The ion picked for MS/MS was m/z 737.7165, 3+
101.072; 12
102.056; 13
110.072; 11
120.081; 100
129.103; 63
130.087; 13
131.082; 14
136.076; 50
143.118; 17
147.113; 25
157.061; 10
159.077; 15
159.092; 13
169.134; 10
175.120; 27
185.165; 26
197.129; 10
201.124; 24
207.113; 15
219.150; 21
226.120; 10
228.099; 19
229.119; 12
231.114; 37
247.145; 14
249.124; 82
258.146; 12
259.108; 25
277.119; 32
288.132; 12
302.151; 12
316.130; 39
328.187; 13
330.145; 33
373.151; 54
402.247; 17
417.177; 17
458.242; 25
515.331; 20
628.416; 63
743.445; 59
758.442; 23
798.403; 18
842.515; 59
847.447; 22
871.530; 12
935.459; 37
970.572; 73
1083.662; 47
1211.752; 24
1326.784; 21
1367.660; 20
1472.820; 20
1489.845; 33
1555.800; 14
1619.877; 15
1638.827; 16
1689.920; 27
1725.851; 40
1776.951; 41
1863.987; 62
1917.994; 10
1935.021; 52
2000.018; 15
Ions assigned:
- 120.081: F immonium
- 249.124: a2
- 970.572: y8
- 628.416: y5
- 1863.987: y16
- 842.515: y7
- 743.445: y6
- 1935.021: y17
- 136.076: Y immonium
- 1083.662: y9
- 1776.951: y15
- 1489.845: y12
- 330.145: b3-H2O
- 277.119: b2
- 1689.920: y14
- 175.120: y1
- 259.108: b2-H2O
- 1211.752: y10
- 201.124: DL-CO internal
- 1326.784: y11
- 515.331: y4
- 1472.820: y12-NH3
- 402.247: y3
- 417.177: b4-H2O
- 159.077: AS internal
- 131.082: AS-CO internal
- 102.056: a1
- 328.187: VDL internal
- 229.119: DL internal
- 101.072: Q immonium
- 1917.994: y17-NH3
Candidates, best first:
1) EFASSAEYDKLQVDLLNLR: 0.99
Mods: none
Chemical formula: C98H155N25O33
Theoretical neutral mass: 2210.1219 Da
Precursor error: +2.6 ppm
Backbone bonds with an ion: 15 of 18
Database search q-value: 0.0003
Protein: ADP-ribosylation factor GTPase activating protein, putative (Tb11.01.1230, Q383Y2)
Protein positions: 111-129

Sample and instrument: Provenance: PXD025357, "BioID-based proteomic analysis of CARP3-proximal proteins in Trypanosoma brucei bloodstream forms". Sample source (organism): Trypanosoma brucei. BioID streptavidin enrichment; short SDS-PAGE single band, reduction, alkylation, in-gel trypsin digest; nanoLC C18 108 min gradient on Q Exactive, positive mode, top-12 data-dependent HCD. The proteins had been digested by trypsin. Recorded on Q Exactive. These are deconvoluted peaks, so an ion of higher charge, the precursor included, can appear at its 1+ m/z.